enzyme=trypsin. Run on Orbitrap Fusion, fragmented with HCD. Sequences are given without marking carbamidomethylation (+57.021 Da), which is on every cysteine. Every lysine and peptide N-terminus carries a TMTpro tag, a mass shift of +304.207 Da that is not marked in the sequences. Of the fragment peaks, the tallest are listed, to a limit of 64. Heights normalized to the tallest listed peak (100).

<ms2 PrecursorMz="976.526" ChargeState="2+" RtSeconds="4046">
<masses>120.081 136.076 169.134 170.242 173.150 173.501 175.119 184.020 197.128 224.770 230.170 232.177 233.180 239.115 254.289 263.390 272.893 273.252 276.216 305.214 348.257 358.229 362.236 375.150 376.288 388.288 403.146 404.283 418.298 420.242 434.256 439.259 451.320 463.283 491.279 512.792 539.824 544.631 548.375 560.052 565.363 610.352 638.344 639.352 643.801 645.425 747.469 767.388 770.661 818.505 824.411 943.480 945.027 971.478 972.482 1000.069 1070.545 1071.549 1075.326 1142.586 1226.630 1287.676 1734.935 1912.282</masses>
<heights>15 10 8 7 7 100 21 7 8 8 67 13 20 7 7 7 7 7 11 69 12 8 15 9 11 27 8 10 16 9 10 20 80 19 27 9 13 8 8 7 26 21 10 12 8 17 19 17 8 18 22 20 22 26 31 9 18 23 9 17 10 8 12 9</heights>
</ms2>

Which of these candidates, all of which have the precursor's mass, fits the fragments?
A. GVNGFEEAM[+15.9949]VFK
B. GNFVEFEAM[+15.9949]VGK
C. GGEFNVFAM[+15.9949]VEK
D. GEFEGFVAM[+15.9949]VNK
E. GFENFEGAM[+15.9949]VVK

D.

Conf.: firm
Assigned peaks: Imm-F at 120.081, cleaved tag at 305.214, b1 at 362.236, y1 at 451.320, a2 at 463.283, b2 at 491.279, y2 at 565.363, a3 at 610.352, b3 at 638.344, y4-64 at 747.469, b4 at 767.388, y5-64 at 818.505, b5 at 824.411, a6 at 943.480, b6 at 971.478, b6 M+1 at 972.482, b7 at 1070.545, b7 M+1 at 1071.549